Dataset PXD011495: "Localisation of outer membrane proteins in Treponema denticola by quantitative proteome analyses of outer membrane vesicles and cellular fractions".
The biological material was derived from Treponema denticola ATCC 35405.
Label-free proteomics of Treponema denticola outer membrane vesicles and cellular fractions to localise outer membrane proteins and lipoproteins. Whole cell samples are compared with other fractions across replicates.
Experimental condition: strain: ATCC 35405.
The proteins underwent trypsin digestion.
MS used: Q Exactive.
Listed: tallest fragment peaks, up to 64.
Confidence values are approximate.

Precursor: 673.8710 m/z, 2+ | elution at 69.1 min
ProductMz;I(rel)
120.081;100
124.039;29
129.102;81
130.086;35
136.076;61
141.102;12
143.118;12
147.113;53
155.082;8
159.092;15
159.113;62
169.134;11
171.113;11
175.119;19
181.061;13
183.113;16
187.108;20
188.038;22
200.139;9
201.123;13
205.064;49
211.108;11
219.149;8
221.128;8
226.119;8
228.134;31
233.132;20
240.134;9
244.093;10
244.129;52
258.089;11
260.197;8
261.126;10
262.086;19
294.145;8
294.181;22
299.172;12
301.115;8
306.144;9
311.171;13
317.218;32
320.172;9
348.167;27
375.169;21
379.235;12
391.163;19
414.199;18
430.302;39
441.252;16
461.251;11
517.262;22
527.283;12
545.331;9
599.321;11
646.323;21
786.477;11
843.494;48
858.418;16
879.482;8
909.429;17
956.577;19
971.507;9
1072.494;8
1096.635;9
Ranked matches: {"SVGM[Oxidation]IGLGADIGIK": "99%"}
PTMs: oxidation on M4
Molecular formula: C58H103N15O19S
Monoisotopic mass: 1345.7275 Da
Error: -0.1 ppm
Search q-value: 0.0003
Matched peaks: 129.102 (y1-H2O), 130.086 (y1-NH3), 147.113 (y1), 159.113 (a2), 187.108 (b2), 226.119 (b3-H2O), 244.093 (internal GAD), 244.129 (b3), 260.197 (y2), 299.172 (internal GLGA), 317.218 (y3), 391.163 (b4), 430.302 (y4), 545.331 (y5), 786.477 (y8), 843.494 (y9), 956.577 (y10), 1096.635 (y12-CH4SO)
Likely also present: INM[Oxidation]IMQSAFFK [z=2] - 228.134 (b2), 294.181 (y2), 375.169 (b3), 441.252 (y3), 599.321 (y5), 858.418 (y7), 971.507 (y8)